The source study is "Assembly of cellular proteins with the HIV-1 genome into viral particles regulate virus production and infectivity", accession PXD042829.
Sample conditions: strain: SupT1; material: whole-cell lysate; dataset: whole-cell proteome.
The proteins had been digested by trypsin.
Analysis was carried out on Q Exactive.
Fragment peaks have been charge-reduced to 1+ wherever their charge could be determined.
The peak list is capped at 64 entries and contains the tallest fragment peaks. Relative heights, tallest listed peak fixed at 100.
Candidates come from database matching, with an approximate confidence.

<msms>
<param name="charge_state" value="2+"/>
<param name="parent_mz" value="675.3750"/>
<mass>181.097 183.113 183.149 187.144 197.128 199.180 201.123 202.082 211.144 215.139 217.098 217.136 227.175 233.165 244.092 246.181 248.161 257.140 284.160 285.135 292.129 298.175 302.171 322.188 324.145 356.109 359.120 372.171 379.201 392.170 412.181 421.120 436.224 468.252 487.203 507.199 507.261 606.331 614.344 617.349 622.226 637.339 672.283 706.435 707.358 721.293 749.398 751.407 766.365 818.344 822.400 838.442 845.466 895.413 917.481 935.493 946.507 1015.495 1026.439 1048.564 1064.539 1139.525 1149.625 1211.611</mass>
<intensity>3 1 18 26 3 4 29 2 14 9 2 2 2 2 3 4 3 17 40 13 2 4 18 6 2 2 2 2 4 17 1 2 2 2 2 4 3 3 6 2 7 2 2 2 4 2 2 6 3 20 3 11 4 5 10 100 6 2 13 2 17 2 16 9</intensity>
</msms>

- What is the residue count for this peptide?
  13 amino acid residues.

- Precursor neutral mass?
  The calculation (m/z − 1.00728) × 2 returns 1348.735 Da.

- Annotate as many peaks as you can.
  183.113 → b2-H2O
183.149 → int(IP-CO)
187.144 → int(TI-CO)
197.128 → int(TI-H2O)
201.123 → b2
211.144 → int(IP)
215.139 → int(TI)
284.160 → b3-H2O
298.175 → int(IPS)
302.171 → b3
322.188 → y2
468.252 → y9++
751.407 → y7
838.442 → y8
917.481 → y9-H2O
935.493 → y9
1048.564 → y10
1149.625 → y11

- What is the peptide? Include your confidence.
  TVTIPSGSTLAFR
How sure: 0.99
Alternative assignments: none